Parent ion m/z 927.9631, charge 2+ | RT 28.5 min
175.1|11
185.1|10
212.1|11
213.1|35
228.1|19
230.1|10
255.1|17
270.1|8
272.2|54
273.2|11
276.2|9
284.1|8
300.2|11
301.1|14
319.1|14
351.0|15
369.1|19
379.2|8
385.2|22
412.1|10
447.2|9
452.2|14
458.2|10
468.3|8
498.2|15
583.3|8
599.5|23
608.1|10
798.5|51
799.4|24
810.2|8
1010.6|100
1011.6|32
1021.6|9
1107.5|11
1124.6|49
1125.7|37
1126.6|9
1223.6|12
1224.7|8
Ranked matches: {"GSTPDSSVNPDAQTLIPR": "99%"}
Mods: none
Elemental formula: C77H127N23O30
Error: -0.1 ppm
Explained intensity: 65%
Cleavages seen: 10 of 17
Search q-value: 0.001
Protein match: Alkaline phosphatase (CHLRE_04g216700v5, A0A2K3DTA4)
Protein positions: 103-120
Neutral mass: 1853.912 Da
Order not fixed by the main ion series: G1-D5, P10-D11, A12-Q13
Peak labels: y1 = 175.1 | y2 = 272.2 | y3 = 385.2 | y4 = 498.2 | y5 = 599.5 | y7 = 798.5 | y9 = 1010.6 | y10 = 1124.6 | y11 = 1223.6 | b5 = 458.2 | y2-NH3 = 255.1 | y10-NH3 = 1107.5 | b3-H2O = 228.1 | y7 M+1 = 799.4 | y9 M+1 = 1011.6 | y10 M+1 = 1125.7 | y11 M+1 = 1224.7

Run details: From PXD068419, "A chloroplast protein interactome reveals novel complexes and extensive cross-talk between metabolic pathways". Species: Chlamydomonas reinhardtii. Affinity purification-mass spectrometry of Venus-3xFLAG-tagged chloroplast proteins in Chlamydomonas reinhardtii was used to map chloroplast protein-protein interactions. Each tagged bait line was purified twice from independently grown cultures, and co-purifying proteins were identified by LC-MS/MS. Recorded for this sample: material: cells; genotype: expressing Venus-3xFLAG-tagged chloroplast protein; treatment: anti-FLAG affinity purification; medium: TP medium, air bubbling, 150 umol photons m-2 s-1 light; extract: FLAG pull-down eluate, in-gel tryptic digest. Digest: trypsin. The instrument in this experiment was Orbitrap Fusion Lumos. Fragment tolerance: 0.5 m/z.